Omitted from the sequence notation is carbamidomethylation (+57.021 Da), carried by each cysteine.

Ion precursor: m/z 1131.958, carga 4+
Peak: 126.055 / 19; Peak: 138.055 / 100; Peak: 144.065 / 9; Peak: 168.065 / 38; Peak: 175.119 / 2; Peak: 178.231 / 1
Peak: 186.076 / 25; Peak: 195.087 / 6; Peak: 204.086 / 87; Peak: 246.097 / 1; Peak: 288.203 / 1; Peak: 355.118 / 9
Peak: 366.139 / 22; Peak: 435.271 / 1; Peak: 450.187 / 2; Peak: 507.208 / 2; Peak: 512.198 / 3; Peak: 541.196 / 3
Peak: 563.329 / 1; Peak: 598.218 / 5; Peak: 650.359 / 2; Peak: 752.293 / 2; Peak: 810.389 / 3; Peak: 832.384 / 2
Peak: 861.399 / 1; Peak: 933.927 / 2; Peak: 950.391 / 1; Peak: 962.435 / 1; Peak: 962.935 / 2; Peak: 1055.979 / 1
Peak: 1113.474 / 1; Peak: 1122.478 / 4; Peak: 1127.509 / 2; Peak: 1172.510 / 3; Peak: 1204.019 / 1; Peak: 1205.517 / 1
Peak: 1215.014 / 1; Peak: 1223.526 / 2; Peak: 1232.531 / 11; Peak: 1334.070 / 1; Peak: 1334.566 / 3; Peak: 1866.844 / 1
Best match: GHCWGPGPTQCVNCSQFLR, glycosylated (about 2264 Da of glycan, composition uncertain) - 0.90
Annotated peaks: 138.055 -> ox HexNAc fragment | 144.065 -> ox HexNAc fragment | 168.065 -> ox HexNAc-2H2O | 175.119 -> y1 | 186.076 -> ox HexNAc-H2O | 195.087 -> b2 | 204.086 -> ox HexNAc | 288.203 -> y2 | 355.118 -> b3 | 366.139 -> ox HexHexNAc | 435.271 -> y3 | 512.198 -> ox HexHexNAcFuc | 541.196 -> b4 | 563.329 -> y4 | 598.218 -> b5 | 650.359 -> y5 | 752.293 -> b7 | 810.389 -> y6 | 832.384 -> y14 2+ | 950.391 -> b9 | 1232.531 -> Y1 2+ | 1334.070 -> Y2 2+ | 1334.566 -> Y2 2+ isotope

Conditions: The biological source of the sample is Homo sapiens. Sample details: material: ErbB2 immunoprecipitate, gel band. Digest: trypsin. Spectra were acquired by HCD fragmentation; the instrument was Orbitrap Fusion.